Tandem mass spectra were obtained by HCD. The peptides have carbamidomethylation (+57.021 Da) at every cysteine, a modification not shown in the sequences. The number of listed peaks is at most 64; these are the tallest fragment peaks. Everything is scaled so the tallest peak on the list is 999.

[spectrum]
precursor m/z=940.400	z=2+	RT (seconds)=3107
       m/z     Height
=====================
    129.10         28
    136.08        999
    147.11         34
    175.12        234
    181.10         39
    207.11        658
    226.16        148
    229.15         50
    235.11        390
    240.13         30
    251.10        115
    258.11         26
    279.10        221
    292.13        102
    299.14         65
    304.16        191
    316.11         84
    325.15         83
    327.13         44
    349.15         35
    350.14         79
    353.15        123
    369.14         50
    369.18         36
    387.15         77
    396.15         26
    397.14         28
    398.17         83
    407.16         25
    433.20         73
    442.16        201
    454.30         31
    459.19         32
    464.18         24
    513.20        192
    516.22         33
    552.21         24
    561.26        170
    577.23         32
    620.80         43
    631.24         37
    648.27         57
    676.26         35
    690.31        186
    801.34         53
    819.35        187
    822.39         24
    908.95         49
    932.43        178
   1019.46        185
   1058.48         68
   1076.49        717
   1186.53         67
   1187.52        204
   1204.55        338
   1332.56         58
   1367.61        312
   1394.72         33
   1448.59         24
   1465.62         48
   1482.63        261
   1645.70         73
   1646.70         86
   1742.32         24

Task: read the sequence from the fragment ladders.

Precursor (2+) at m/z 940.400: neutral mass 1878.785 Da.

y ions: C-terminus first, starting mass water plus a proton (19.018):
y1 175.12: +156.10 = R
y2 304.16: +129.04 = E
y3 433.20: +129.04 = E
y4 561.26: +128.06 = Q
y5 690.31: +129.05 = E
y6 819.35: +129.04 = E
y7 932.43: +113.08 = L/I
y8 1019.46: +87.03 = S
y9 1076.49: +57.03 = G
y10 1204.55: +128.06 = Q
y11 1367.61: +163.06 = Y
y12 1482.63: +115.02 = D
y13 1645.70: +163.07 = Y
The gap from the last y ion to the whole peptide (MH+) is 234.09, which corresponds to a gap that fits A + Y, or F + S, or H + P (order open)

Take a proton (1.007) as the start and read the b series from the N-terminus:
b2 235.11: +234.10 = a gap that fits A + Y, or F + S, or H + P (order open)
b3 398.17: +163.06 = Y
b4 513.20: +115.03 = D
b5 676.26: +163.06 = Y

What the steps support is <234.10>YDYQGSLEEQEER; they leave the rest open. Each L may be isoleucine.

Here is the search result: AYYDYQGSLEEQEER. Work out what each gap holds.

The gap of 234.10 is AY, calculated 234.100.
Calculated mass 1878.791 Da; observed 1878.785 Da.

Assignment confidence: 99%
Peak identities: 175.12 y1; 304.16 y2; 433.20 y3; 561.26 y4; 690.31 y5; 819.35 y6; 932.43 y7; 1019.46 y8; 1076.49 y9; 1204.55 y10; 1367.61 y11; 1482.63 y12; 1645.70 y13; 235.11 b2; 398.17 b3; 513.20 b4; 676.26 b5; 801.34 y6-H2O; 1058.48 y9-H2O; 1186.53 y10-H2O; 1187.52 y10-NH3; 207.11 a2; 648.27 a5; 251.10 int. YD-CO; 258.11 int. EQ; 279.10 int. YD; 292.13 int. YQ; 299.14 int. YY-CO; 327.13 int. YY; 349.15 int. YQG; 369.14 int. EEQ-H2O; 387.15 int. EEQ; 407.16 int. DYQ; 442.16 int. YYD; 464.18 int. DYQG; 136.08 Imm-Y; 1646.70 y13 M+1